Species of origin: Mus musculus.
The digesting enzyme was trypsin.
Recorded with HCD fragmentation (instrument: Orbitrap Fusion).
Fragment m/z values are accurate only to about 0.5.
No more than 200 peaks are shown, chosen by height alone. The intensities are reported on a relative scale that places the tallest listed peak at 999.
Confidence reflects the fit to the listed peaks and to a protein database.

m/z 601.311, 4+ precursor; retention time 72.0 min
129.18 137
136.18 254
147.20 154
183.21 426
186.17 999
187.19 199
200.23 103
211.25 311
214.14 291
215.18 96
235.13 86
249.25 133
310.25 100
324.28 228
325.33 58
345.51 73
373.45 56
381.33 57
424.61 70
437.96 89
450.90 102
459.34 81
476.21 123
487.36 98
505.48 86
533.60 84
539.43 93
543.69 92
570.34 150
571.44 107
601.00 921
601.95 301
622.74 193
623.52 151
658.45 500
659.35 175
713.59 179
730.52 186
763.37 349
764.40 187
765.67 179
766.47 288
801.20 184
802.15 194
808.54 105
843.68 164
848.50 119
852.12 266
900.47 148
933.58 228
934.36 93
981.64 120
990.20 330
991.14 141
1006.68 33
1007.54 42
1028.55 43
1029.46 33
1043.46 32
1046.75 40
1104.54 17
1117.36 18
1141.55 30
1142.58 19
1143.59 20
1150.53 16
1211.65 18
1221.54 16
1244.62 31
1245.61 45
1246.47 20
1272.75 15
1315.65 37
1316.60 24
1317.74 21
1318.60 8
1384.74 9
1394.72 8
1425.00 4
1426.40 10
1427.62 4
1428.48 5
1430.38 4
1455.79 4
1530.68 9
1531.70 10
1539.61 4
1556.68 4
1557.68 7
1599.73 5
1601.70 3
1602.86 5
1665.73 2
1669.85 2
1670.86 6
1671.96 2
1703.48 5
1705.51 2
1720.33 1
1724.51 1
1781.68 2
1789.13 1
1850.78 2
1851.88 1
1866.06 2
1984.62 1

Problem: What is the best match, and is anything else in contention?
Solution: NVPILYTASQACLQHPDVAAYK, 99%

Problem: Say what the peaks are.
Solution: y(1) at 147.20; y(2) at 310.25; y(3) at 381.33; y(7) at 763.37; y(8) at 900.47; y(8)++ at 450.90; y(9) at 1028.55; y(10) at 1141.55; y(11) at 1244.62; y(12) at 1315.65; y(12)++ at 658.45; y(14)++ at 765.67; y(16)++ at 852.12; y(17)++ at 933.58; y(18)++ at 990.20; y(19)++ at 1046.75; y(20)+++ at 730.52; b(2) at 214.14; y(1)-H2O at 129.18; y(13)-H2O++ at 713.59; a(2) at 186.17; y(15)++ or b(7) at 801.20; imm Y at 136.18; y(7) isotope at 764.40; y(9) isotope at 1029.46; y(10) isotope at 1142.58; y(12) isotope at 1316.60

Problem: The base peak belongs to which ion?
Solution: m/z 186.17 represents a(2), namely the first 2 residues (NV), charge 1+, minus CO.

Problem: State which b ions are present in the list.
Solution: b2.

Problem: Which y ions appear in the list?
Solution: y1, y2, y3, y7, y8, y9, y10, y11, y12, y14, y16, y17, y18, y19 and y20.